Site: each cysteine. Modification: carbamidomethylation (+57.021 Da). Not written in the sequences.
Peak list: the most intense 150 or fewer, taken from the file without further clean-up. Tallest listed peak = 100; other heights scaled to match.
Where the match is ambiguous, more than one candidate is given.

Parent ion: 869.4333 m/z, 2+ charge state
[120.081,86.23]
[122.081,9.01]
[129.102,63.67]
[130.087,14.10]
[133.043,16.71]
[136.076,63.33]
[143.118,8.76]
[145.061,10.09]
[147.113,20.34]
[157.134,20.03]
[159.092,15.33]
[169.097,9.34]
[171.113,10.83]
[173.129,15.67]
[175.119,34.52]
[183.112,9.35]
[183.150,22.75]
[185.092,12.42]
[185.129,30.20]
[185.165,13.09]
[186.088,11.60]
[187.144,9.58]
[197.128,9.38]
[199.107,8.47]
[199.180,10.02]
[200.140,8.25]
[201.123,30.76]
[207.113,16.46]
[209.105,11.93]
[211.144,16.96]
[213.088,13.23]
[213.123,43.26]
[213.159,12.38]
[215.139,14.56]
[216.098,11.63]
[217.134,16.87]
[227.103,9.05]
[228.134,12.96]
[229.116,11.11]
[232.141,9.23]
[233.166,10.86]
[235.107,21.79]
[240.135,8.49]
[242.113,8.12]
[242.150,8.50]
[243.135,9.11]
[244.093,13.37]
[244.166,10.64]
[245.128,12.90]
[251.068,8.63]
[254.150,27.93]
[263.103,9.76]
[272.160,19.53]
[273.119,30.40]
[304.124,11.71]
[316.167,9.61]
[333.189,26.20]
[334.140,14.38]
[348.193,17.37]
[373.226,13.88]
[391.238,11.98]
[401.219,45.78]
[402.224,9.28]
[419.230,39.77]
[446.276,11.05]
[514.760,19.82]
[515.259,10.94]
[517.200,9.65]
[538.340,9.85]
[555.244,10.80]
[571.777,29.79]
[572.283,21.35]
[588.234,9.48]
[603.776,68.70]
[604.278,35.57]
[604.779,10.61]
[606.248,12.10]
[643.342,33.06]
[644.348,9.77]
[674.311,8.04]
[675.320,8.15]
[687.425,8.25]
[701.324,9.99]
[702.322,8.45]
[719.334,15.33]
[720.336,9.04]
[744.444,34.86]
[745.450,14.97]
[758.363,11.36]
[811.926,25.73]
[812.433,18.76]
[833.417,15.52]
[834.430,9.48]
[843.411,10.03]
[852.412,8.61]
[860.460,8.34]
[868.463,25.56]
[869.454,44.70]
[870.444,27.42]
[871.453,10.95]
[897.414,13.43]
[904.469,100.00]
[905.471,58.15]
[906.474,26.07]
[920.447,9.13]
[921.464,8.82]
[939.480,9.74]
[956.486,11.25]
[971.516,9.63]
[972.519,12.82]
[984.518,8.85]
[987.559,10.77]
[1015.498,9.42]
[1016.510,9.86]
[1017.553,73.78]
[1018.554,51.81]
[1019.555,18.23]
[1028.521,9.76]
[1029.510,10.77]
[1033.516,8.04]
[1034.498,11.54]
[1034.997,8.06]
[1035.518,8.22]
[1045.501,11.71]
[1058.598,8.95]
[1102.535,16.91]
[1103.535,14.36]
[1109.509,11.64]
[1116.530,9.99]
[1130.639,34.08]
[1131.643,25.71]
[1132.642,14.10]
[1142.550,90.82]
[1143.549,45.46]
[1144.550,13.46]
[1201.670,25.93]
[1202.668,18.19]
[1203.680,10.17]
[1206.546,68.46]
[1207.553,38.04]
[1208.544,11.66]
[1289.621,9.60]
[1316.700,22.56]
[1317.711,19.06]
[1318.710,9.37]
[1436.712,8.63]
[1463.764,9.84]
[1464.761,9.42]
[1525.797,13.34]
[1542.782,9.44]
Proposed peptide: AISFIPPDGEFELM[Oxidation]R, 99%
Precursor error: +4.4 ppm; Matched intensity: 29%; Backbone bonds with an ion: 7 of 14; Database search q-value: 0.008
Peak annotations: imm(F) = 120.081 | a2 = 157.134 | y1 = 175.119 | b2 = 185.129 | a3 = 244.166 | b3-H2O = 254.150 | b3 = 272.160 | int GEF = 334.140 | int ISF = 348.193 | b4-H2O = 401.219 | b4-H2O+i = 402.224 | b4 = 419.230 | y9²⁺ = 555.244 | y10-CH4SO²⁺ = 571.777 | y10-CH4SO²⁺+i = 572.283 | y10²⁺ = 603.776 | y10²⁺+i = 604.278 | y10²⁺+2i = 604.779 | y7-CH4SO = 833.417 | y7 = 897.414 | y9-CH4SO = 1045.501 | y10-CH4SO = 1142.550 | y10-CH4SO+i = 1143.549 | y10-CH4SO+2i = 1144.550 | y10 = 1206.546 | y10+i = 1207.553
Probably mixed in: SGQFDALICGGALLTGR [z=2] - b2 = 145.061 | y2 = 232.141 | b3 = 273.119 | y3 = 333.189 | y4 = 446.276 | b6 = 606.248 | b7 = 719.334 | y9 = 904.469 | y10 = 1017.553 | y11 = 1130.639 | y12 = 1201.670 | y13 = 1316.700 | y14 = 1463.764

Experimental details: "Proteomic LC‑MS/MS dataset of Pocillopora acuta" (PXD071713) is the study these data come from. Species sampled: Pocillopora acuta. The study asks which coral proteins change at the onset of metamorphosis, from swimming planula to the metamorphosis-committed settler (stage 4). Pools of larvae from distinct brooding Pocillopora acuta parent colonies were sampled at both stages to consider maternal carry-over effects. Sample details: material: whole larvae (pool of 10); time: stage 4 settler. Proteolysis: trypsin. Instrument and fragmentation method: Q Exactive HF, HCD.